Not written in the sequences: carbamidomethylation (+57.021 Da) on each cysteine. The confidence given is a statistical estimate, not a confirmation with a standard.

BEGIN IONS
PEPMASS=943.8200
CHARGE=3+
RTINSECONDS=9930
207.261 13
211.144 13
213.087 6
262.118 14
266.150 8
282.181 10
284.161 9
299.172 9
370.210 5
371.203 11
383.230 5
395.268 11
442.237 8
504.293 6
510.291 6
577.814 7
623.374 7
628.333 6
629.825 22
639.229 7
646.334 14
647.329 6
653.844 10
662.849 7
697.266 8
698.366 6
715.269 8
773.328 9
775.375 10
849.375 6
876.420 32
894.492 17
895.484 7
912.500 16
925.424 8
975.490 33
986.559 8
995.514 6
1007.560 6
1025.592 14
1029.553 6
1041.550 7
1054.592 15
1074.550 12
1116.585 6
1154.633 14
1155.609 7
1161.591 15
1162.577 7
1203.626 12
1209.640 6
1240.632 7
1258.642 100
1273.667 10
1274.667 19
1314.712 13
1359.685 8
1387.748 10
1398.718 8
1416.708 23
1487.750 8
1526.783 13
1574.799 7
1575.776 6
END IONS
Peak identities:
ion	m/z
y3 +HSK	371.20
y4 +A	442.24
y6 +GF	646.33
y7 +E	775.38
y8 +T	876.42
y9 +V	975.49
y10 +V	1074.55
y11 +S	1161.59
y12 +P	1258.64
y12^2	629.83
y13 +T	1359.69
y14 +G	1416.71
y15 +A	1487.75
y16 +S	1574.80
b2 +IP	211.14
b4 +LA	395.27
b6 +LD	623.37
b9 +TST	912.50
b10 +L	1025.59
b11 +E	1154.63
y12-18	1240.63
y14-18	1398.72
b9-18	894.49
b10-18	1007.56
int. PSV-18	266.15
int. PLA	282.18
int. PSV	284.16
int. PSVV	383.23
int. PLALD	510.29
Peptide: IPLALDTSTLETSAGTPSVVTEGFAHSK
Posterior probability: 98%
Runners-up: -
Formula: C124H201N31O44
Share of listed intensity explained: 60%
Protein match: Mucin-16 (MUC16, Q8WXI7)
Species: Homo sapiens
Precursor neutral mass: 2828.438 Da

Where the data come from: The origin of the sample is Homo sapiens. Sample details: strain: OVISE; material: cultured cells; genotype: ARID1A mutant with tet-inducible wild-type ARID1A; treatment: doxycycline (ARID1A induction); dose: 1 µg/ml; time: 96 h; medium: RPMI 1640 with 10% fetal calf serum. The enzyme used for digestion was trypsin. Ions fragmented via HCD.